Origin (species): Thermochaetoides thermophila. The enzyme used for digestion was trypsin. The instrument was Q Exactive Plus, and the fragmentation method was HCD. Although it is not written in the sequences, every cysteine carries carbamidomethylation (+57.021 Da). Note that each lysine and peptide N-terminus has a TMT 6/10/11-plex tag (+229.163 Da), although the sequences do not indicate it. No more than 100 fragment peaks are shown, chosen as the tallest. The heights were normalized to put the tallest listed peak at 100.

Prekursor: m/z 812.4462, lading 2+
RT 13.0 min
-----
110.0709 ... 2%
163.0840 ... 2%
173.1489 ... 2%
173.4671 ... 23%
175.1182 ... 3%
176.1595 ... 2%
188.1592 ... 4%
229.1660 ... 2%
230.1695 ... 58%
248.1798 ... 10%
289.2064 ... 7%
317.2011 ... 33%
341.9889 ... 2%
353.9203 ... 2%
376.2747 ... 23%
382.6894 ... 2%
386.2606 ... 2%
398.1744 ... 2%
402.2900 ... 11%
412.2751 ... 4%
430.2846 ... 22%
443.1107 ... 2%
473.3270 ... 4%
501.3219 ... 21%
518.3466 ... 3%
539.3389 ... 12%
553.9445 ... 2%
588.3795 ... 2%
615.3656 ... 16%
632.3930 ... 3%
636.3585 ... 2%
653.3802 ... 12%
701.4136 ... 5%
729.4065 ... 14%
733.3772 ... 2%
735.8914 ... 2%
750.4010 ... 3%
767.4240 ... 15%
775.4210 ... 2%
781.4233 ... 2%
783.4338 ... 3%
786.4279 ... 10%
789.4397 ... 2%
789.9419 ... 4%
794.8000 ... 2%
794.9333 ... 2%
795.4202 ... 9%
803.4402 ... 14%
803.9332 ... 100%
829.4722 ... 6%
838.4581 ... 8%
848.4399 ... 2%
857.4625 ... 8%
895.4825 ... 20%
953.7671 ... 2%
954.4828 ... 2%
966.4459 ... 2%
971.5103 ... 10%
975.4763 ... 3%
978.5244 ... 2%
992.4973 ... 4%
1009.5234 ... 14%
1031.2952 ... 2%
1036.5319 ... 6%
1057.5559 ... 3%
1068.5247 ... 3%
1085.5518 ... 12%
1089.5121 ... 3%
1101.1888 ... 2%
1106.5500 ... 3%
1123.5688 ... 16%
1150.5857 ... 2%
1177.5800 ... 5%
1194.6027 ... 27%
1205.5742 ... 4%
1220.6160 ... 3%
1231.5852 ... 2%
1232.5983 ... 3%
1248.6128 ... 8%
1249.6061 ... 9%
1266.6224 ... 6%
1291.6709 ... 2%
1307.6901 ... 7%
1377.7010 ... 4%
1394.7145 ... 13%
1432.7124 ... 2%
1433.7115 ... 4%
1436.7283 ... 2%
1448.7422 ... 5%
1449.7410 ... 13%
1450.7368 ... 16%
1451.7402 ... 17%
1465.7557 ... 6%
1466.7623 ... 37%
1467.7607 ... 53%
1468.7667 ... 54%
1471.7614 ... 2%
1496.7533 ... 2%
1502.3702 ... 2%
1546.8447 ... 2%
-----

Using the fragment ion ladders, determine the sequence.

Since the precursor at m/z 812.4462 has charge 2+, its neutral mass is 1622.878 Da.

y series, C-terminal residue first, counted from water plus a proton (19.018):
y1 376.2747: +357.2569 = K(+229.16)
y2 539.3389: +163.0642 = Y
y3 653.3802: +114.0413 = N
y4 767.4240: +114.0438 = N
y5 838.4581: +71.0341 = A
y6 895.4825: +57.0244 = G
y7 1009.5234: +114.0409 = N
y8 1123.5688: +114.0454 = N
y9 1194.6027: +71.0339 = A
y10 1307.6901: +113.0874 = L/I
Beyond the last y ion, up to the whole peptide (MH+): 316.20 = S with the terminal +229.16

Beginning at a proton (1.007), read the b ions from the N-terminus:
b1 317.2011: +316.1938 = S with the terminal +229.16
b2 430.2846: +113.0835 = L/I
b3 501.3219: +71.0373 = A
b4 615.3656: +114.0437 = N
b5 729.4065: +114.0409 = N
b6 786.4279: +57.0214 = G
b7 857.4625: +71.0346 = A
b8 971.5103: +114.0478 = N
b9 1085.5518: +114.0415 = N
b10 1248.6128: +163.0610 = Y
From the last b ion to the whole peptide (MH+ - H2O): 357.26 = K(+229.16)

The spectrum matches SIANNGANNYK, whose calculated mass is 1622.878 Da. The masses do not tell L from I, so that choice is not read from the ladders.

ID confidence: firm, 99%
Matched peaks: [(230.1695, "tag ion"), (289.2064, "a1"), (317.2011, "b1"), (376.2747, "y1"), (402.2900, "a2"), (412.2751, "b2-H2O"), (430.2846, "b2"), (473.3270, "a3"), (501.3219, "b3"), (539.3389, "y2"), (615.3656, "b4"), (636.3585, "y3-NH3"), (653.3802, "y3"), (701.4136, "a5"), (729.4065, "b5"), (750.4010, "y4-NH3"), (767.4240, "y4"), (786.4279, "b6"), (803.4402, "p-H2O++"), (803.9332, "p-NH3++"), (829.4722, "a7"), (838.4581, "y5"), (857.4625, "b7"), (895.4825, "y6"), (954.4828, "b8-NH3"), (971.5103, "b8"), (992.4973, "y7-NH3"), (1009.5234, "y7"), (1057.5559, "a9"), (1068.5247, "b9-NH3"), (1085.5518, "b9"), (1123.5688, "y8"), (1177.5800, "y9-NH3"), (1194.6027, "y9"), (1220.6160, "a10"), (1231.5852, "b10-NH3"), (1232.5983, "b10-NH3 isotope"), (1248.6128, "b10"), (1249.6061, "b10 isotope"), (1307.6901, "y10")]